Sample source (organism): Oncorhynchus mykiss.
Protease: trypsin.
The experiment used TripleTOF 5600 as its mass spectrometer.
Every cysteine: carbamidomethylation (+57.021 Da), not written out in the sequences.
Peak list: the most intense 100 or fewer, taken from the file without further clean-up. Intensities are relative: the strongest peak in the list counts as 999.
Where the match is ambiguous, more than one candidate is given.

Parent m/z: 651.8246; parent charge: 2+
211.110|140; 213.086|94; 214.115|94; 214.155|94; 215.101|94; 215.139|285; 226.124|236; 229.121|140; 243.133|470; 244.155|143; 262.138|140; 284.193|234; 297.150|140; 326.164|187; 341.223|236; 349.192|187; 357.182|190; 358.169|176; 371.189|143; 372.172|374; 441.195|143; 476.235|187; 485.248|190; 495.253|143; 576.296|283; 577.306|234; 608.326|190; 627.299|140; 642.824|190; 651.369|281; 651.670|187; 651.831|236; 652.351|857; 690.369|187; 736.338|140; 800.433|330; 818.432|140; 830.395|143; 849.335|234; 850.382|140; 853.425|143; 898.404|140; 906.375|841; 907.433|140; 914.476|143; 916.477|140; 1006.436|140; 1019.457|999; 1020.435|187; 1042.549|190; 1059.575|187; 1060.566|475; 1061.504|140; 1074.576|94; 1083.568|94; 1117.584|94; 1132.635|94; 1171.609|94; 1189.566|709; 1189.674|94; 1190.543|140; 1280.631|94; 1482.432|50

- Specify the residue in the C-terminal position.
  Lysine (K)

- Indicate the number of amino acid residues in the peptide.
  Its length is 12 residues.

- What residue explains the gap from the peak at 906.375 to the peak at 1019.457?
  Delta = 113.082; match: leucine or isoleucine (L/I) (residue mass 113.084).

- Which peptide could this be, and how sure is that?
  {"IGILGEEDDVDK": "99%"}

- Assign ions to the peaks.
  262.138 y_2, 284.193 b_3, 476.235 y_4, 642.824 precursor-H2O²⁺, 849.335 y_7, 906.375 y_8, 1019.457 y_9, 1189.566 y_11

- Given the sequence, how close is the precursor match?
  Compared with the calculated m/z (651.8248), the error amounts to -0.3 ppm.

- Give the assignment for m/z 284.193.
  You are looking at b_3 at m/z 284.193, which corresponds to the first 3 residues (IGI), charge 1+.

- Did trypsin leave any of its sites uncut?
  No site was missed.

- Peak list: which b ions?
  b3.